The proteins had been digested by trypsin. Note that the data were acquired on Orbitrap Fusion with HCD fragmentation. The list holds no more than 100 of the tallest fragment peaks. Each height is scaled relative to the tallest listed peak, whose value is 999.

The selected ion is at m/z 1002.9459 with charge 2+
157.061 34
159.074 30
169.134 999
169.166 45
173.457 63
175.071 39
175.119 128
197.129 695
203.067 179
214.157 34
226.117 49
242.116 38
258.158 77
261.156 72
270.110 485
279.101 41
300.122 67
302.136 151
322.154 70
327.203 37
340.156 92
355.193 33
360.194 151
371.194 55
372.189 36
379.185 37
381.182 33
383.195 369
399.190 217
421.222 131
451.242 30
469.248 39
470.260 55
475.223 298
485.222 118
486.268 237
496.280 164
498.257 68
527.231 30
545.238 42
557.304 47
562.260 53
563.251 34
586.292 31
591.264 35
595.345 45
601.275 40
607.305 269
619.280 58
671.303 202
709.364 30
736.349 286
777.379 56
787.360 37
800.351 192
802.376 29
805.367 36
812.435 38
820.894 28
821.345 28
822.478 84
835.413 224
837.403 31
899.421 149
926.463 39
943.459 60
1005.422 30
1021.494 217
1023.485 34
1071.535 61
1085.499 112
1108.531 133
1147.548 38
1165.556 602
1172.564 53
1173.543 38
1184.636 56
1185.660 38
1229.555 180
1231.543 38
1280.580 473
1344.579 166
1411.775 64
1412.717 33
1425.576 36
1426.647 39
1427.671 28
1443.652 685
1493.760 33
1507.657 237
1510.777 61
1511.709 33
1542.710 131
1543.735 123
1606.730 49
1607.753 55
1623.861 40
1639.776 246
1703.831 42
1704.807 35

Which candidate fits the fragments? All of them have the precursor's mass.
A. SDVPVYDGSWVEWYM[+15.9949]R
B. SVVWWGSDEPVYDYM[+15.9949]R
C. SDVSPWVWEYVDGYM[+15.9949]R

Candidate A: SDVPVYDGSWVEWYM[+15.9949]R. Matched ions (b and y): 15 for A, 4 for B and 5 for C.

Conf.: 99%
What each peak is:
175.119,y1
322.154,y2
485.222,y3
671.303,y4
800.351,y5
899.421,y6
1085.499,y7
1229.555,y9
1344.579,y10
1507.657,y11
1606.730,y12
203.067,b2
302.136,b3
399.190,b4
498.257,b5
258.158,y2-CH4SO
421.222,y3-CH4SO
607.305,y4-CH4SO
736.349,y5-CH4SO
835.413,y6-CH4SO
1021.494,y7-CH4SO
1108.531,y8-CH4SO
1165.556,y9-CH4SO
1280.580,y10-CH4SO
1443.652,y11-CH4SO
1542.710,y12-CH4SO
1639.776,y13-CH4SO
381.182,b4-H2O
175.071,a2
371.194,a4